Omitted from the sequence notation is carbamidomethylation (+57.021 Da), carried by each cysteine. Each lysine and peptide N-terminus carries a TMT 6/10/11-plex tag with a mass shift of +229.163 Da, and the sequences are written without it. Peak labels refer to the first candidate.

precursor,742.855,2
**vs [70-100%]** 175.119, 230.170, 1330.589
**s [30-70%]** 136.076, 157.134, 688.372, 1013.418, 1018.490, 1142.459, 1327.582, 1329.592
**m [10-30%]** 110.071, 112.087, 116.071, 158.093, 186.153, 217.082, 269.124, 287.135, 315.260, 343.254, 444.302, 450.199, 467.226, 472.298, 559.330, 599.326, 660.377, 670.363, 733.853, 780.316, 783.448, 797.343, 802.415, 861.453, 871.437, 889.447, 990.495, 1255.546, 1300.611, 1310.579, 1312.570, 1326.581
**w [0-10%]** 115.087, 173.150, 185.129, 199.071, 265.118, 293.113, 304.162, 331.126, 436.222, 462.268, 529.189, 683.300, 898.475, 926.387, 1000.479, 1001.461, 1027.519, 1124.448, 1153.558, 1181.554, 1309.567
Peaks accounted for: 175.119 [y1], 304.162 [y2], 467.226 [y3], 683.300 [y5], 797.343 [y6], 926.387 [y7], 1013.418 [y8], 1142.459 [y9], 343.254 [b1], 472.298 [b2], 559.330 [b3], 688.372 [b4], 802.415 [b5], 889.447 [b6], 1018.490 [b7], 1181.554 [b8], 158.093 [y1-17], 287.135 [y2-17], 450.199 [y3-17], 780.316 [y6-17], 1124.448 [y9-18], 670.363 [b4-18], 871.437 [b6-18], 1000.479 [b7-18], 1001.461 [b7-17], 315.260 [a1], 444.302 [a2], 660.377 [a4], 861.453 [a6], 990.495 [a7], 1153.558 [a8], 733.853 [precursor-18^2], 199.071 [int(ES-18)], 217.082 [int(ES)], 265.118 [int(EY-28)], 293.113 [int(EY)], 331.126 [int(SEN)], 112.087 [Imm-R-17], 136.076 [Imm-Y], 230.170 [intact tag]
Putative peptide: LESENSEYER
Match confidence: confident
Chemical formula: C59[13C]4H98N15[15N]O25 | Matched intensity: 66% | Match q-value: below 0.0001 | Protein: Pre-mRNA-processing factor 6 (Prp6, Q9VVU6) | Observed mass: 1483.695 Da | Order taken from the database: none

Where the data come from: This one is from Drosophila melanogaster. Conditions of this sample: extract: iPOND streptavidin pull-down of EdU-labelled nascent chromatin; multiplexed conditions: EdU pulse and thymidine chase replicates. The peptides come from proteins digested with trypsin. How were the ions fragmented? By HCD.